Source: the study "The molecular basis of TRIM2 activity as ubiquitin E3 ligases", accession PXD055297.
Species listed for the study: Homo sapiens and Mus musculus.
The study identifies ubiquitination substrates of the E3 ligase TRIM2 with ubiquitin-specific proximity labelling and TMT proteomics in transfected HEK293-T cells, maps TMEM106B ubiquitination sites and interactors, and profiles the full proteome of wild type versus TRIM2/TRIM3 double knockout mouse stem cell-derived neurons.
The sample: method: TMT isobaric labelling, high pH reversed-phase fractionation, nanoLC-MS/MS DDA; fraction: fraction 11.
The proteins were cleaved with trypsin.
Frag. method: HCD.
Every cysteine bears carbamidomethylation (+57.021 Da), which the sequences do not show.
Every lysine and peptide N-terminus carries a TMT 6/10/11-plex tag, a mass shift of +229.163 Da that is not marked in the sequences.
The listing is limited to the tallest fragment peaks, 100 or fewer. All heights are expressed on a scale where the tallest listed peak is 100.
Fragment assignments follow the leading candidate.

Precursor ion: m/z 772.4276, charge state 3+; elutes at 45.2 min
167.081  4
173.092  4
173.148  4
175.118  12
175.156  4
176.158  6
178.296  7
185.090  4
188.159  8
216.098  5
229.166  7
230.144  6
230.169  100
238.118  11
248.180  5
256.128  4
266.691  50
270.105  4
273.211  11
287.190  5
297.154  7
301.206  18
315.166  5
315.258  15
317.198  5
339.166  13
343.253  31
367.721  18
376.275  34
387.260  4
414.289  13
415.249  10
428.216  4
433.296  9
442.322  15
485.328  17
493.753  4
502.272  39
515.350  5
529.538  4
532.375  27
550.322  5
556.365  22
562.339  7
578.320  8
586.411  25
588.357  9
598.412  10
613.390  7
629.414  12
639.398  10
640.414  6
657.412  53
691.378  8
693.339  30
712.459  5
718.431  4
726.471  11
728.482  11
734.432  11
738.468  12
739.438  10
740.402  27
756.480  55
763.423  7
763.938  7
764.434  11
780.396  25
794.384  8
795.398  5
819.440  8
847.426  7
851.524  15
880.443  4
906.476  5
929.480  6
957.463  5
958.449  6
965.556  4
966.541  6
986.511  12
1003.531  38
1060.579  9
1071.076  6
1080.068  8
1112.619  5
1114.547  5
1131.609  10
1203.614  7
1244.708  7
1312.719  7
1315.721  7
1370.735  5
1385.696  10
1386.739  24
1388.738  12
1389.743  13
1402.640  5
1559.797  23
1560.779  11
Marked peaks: {"y1 +R": 175.118, "y2 +K": 532.375, "y2 2+": 266.691, "y4 +SD": 734.432, "y4 2+": 367.721, "y6 +GD": 906.476, "y7 +P": 1003.531, "y7 2+": 502.272, "y9 +AE": 1203.614, "y13": 1559.797, "y13 2+": 780.396, "b1 +L": 343.253, "b2 +V": 442.322, "b3 +N": 556.365, "b4 +T": 657.412, "b5 +V": 756.480, "b11": 1312.719, "b17 2+": 1071.076, "y2-NH3": 515.350, "y7-NH3": 986.511, "y7-NH3 2+": 493.753, "b4-H2O": 639.398, "b5-H2O": 738.468, "a1": 315.258, "a4": 629.414, "a5": 728.482, "int PS-H2O": 167.081, "int AT": 173.092, "int PS": 185.090, "int NT": 216.098, "int PSA-H2O": 238.118, "int PSA": 256.128, "int PGD": 270.105, "int VNT-H2O": 297.154, "int VNT": 315.166, "int PSATA": 428.216, "cleaved tag": 230.169}
Proposed peptides:
- LVNTVPSATAEPGDSDKR, secure, 99%
Chemical formula: C93[13C]8H169N25[15N]2O34
Calculated mass: 2314.2534 Da
Intensity explained: 53%
Observed mass: 2314.261 Da
Residues whose order the peaks leave open: P6-T9, A10-E11, G13-D14, S15-D16
Further peaks fit a co-eluting peptide: ALALQQEEGK, 2+, precursor 772.96. Ions: y1 376.275, b2 414.289, y2 433.296, b3 485.328, y3 562.339, b4 598.412, y4 691.378, b5 726.471, y5 819.440, y7 1060.579, b8 1112.619, y9 1244.708